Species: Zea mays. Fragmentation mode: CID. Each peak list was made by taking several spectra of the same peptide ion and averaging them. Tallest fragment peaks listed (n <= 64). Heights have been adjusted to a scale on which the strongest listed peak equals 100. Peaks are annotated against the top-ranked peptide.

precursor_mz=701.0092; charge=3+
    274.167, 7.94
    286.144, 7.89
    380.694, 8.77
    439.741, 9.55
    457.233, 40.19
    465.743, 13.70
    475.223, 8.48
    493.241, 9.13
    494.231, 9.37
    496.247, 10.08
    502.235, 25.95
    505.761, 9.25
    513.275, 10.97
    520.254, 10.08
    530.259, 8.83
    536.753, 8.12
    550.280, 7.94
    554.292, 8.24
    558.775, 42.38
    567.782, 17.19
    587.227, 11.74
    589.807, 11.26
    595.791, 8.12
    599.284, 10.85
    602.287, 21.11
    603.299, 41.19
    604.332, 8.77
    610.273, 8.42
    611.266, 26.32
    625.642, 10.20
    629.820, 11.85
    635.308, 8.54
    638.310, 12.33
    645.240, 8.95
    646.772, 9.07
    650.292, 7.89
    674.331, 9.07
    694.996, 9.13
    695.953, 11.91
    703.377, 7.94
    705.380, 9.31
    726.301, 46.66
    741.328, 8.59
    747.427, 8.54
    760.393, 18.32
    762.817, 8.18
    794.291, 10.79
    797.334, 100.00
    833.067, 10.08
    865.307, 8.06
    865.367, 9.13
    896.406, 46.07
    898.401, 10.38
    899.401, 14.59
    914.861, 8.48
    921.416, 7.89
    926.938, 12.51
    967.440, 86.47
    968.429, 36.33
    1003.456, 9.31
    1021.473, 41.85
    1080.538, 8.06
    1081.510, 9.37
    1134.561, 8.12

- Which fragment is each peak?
  y4 496.247, y5 611.266, y6 726.301, y7 797.334, y8 896.406, y9 967.440, y10 1080.538, b5 493.241, b7 703.377, b8 760.393, b8++ 380.694, b10 1021.473, b11 1134.561, b11++ 567.782, b12++ 603.299, b5-H2O 475.223, b10-H2O 1003.456, b10-H2O++ 502.235, b11-H2O++ 558.775, parent-H2O+++ 694.996, y9 13C 968.429

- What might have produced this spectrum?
    GGHIQPLGC(cam)TLAVADDSSFR (confident, 99%)

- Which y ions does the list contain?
  y4, y5, y6, y7, y8, y9 and y10.

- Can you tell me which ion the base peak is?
  m/z 797.334 corresponds to y7, i.e. the last 7 residues (ADDSSFR), charge 1+.

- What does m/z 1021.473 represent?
  Assignment for m/z 1021.473: b10, i.e. the first 10 residues (GGHIQPLGCT), charge 1+.